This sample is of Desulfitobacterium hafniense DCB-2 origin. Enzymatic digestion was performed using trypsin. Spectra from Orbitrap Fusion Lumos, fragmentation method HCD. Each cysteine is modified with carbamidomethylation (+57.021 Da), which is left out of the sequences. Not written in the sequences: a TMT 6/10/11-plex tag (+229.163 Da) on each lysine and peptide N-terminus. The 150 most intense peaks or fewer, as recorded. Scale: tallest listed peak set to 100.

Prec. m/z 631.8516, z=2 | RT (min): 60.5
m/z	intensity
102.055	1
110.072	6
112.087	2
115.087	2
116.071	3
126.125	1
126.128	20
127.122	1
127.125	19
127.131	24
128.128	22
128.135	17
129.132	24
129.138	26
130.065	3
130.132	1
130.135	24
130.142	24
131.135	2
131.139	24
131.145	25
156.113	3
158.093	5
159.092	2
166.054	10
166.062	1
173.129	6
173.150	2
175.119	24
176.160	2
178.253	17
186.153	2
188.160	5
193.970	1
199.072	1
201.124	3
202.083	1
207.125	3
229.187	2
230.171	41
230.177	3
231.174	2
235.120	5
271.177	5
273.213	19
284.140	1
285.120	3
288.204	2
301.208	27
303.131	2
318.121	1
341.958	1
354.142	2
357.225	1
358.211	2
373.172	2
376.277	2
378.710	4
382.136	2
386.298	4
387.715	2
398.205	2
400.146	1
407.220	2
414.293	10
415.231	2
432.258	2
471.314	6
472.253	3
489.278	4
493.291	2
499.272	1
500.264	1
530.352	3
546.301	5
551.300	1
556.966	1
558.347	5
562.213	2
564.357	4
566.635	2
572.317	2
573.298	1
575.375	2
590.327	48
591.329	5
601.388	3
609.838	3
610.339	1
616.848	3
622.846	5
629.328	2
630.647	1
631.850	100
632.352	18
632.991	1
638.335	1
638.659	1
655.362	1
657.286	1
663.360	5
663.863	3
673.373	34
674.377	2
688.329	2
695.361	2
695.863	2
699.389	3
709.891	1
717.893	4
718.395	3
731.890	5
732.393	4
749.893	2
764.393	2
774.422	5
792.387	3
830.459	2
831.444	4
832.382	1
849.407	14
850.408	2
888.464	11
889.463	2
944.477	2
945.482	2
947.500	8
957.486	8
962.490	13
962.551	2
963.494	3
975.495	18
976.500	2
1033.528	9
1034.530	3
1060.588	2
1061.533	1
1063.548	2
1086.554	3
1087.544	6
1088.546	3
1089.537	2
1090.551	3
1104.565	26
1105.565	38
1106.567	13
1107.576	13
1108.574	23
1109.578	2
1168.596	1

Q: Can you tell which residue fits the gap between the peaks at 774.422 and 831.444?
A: The gap is 57.022, which matches glycine (G), residue mass 57.021.

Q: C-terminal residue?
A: Arginine (R).

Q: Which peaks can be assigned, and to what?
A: 175.119 y1 +R; 288.204 y2 +I; 432.258 y4 +GS; 489.278 y5 +G; 590.327 y6 +T; 792.387 y8 +SD; 849.407 y9 +G; 962.490 y10 +L; 301.208 b1 +A; 414.293 b2 +L; 471.314 b3 +G; 558.347 b4 +S; 673.373 b5 +D; 774.422 b6 +T; 831.444 b7 +G; 888.464 b8 +G; 975.495 b9 +S; 158.093 y1-17; 271.177 y2-17; 357.225 y3-18; 358.211 y3-17; 415.231 y4-17; 472.253 y5-17; 572.317 y6-18; 573.298 y6-17; 688.329 y7-17; 832.382 y9-17; 944.477 y10-18; 655.362 b5-18; 957.486 b9-18; 273.213 a1; 386.298 a2; 530.352 a4; 947.500 a9; 622.846 prec-18(2+); 631.850 prec(2+); 173.129 internal-SI-28; 201.124 internal-SI; 202.083 internal-GGS; 303.131 internal-TGGS; 373.172 internal-LGSD; 112.087 imm. R-17; 230.171 cleaved tag; 126.125 tag reporter; 126.128 tag reporter; 127.122 tag reporter; 127.125 tag reporter; 127.131 tag reporter; 128.128 tag reporter; 128.135 tag reporter; 129.132 tag reporter; 129.138 tag reporter; 130.132 tag reporter; 130.135 tag reporter; 130.142 tag reporter; 131.135 tag reporter; 131.139 tag reporter; 131.145 tag reporter; 231.174 cleaved tag iso1; 591.329 y6 iso1; 632.352 prec(2+) iso1; 674.377 b5 iso1; 850.408 y9 iso1; 889.463 b8 iso1; 945.482 y10-18 iso1; 963.494 y10 iso1; 976.500 b9 iso1

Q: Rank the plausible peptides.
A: ALGSDTGGSIR
Confidence: 0.99

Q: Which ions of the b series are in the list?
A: b1, b2, b3, b4, b5, b6, b7, b8 and b9.

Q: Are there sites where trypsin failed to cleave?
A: No missed cleavages.